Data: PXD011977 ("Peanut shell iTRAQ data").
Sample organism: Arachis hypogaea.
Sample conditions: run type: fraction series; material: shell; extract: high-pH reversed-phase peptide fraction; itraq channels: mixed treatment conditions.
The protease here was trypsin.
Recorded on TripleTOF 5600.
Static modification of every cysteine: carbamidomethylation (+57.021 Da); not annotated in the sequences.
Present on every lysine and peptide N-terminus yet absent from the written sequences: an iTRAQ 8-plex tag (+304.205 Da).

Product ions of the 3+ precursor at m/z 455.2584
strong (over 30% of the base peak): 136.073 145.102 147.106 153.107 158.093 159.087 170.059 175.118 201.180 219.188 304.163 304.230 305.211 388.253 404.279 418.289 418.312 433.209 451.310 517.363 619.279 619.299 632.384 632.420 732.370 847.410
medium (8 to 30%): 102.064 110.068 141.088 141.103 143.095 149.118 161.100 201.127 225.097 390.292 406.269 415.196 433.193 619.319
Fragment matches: {"b1": 418.289, "b3": 632.384, "y2": 304.163, "y4": 619.279, "y1": 175.118, "y6": 847.410, "b2": 517.363, "whole tag": 305.211, "y5": 732.370, "y3": 433.209, "y1-NH3": 158.093, "y3-H2O": 415.196}
Proposed sequence: LVDIWEER, secure, 99%
Calculated mass: 1362.7450 Da | Error: +6.1 ppm | Explained intensity: 36% | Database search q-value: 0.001 | Residues whose order the peaks leave open: none